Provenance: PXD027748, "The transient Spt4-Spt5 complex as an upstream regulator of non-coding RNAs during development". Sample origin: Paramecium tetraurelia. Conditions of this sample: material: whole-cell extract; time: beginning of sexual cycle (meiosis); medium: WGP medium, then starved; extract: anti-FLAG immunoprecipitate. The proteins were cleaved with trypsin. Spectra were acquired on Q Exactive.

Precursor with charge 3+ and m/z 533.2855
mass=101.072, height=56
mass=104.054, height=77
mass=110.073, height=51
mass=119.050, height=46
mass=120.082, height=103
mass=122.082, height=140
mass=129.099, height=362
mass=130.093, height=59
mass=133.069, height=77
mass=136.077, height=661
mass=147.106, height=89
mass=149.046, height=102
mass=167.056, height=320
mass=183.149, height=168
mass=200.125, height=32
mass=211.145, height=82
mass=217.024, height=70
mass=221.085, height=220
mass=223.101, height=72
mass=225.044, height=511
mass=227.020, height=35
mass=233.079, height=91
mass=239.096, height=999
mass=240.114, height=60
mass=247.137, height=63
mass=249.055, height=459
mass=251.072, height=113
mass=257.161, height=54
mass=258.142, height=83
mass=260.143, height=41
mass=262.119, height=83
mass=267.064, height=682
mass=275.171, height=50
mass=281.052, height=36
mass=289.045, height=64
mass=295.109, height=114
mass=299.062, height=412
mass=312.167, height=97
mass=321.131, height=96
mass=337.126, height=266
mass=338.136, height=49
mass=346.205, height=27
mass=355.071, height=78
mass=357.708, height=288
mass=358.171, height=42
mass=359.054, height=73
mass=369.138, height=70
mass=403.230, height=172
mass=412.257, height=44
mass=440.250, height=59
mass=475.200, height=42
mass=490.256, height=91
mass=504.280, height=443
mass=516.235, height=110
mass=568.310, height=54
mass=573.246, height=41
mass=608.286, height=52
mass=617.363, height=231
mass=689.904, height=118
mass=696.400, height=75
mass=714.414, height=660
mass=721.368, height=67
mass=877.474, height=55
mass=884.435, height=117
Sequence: MKFNISYPLTGAQK [0.98]
Matched intensity: 33%
Observed mass: 1596.835 Da
Residues the ladder does not order: M1-K2, F3-S6, Q13-K14
Annotated peaks:
- 101.072: imm(Q)
- 104.054: imm(M)
- 120.082: imm(F)
- 136.077: imm(Y)
- 257.161: y2-H2O
- 258.142: y2-NH3
- 260.143: b2
- 275.171: y2
- 346.205: y3
- 357.708: y7++
- 358.171: int TGAQ
- 403.230: y4
- 440.250: int PLTGA
- 504.280: y5
- 568.310: int PLTGAQ
- 617.363: y6
- 696.400: y7-H2O
- 714.414: y7
- 721.368: b6
- 877.474: y8
- 884.435: b7